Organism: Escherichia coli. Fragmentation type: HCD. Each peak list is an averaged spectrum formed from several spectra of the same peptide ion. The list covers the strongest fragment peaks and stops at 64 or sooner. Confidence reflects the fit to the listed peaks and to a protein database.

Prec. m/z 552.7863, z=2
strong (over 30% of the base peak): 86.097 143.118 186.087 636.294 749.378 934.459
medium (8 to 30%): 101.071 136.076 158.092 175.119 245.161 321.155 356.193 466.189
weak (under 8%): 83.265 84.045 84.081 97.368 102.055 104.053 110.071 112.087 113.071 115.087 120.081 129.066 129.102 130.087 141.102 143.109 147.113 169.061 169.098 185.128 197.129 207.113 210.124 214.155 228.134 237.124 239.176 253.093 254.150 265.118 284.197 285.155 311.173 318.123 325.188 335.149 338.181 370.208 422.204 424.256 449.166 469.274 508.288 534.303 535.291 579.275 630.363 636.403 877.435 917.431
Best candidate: AVGQLGLMC[+57.0215]R [0.99]
Elemental formula: C45H81N15O13S2; Matched intensity: 72%; Bonds covered: 8 of 9; Taxon: Escherichia coli; Order not shown by the fragments: A1-V2
Peak assignments:
m/z 84.045: immonium Q-NH3
m/z 86.097: immonium L/I
m/z 101.071: immonium Q
m/z 104.053: immonium M
m/z 112.087: immonium R-NH3
m/z 143.118: a2
m/z 158.092: y1-NH3
m/z 175.119: y1
m/z 186.087: internal-GQ
m/z 210.124: b3-H2O
m/z 228.134: b3
m/z 284.197: internal-LGL
m/z 285.155: internal-VGQ
m/z 318.123: y2-NH3
m/z 335.149: y2
m/z 338.181: b4-H2O
m/z 356.193: b4
m/z 449.166: y3-NH3
m/z 466.189: y3
m/z 469.274: b5
m/z 508.288: b6-H2O
m/z 579.275: y4
m/z 636.294: y5
m/z 749.378: y6
m/z 877.435: y7
m/z 917.431: y8-NH3
m/z 934.459: y8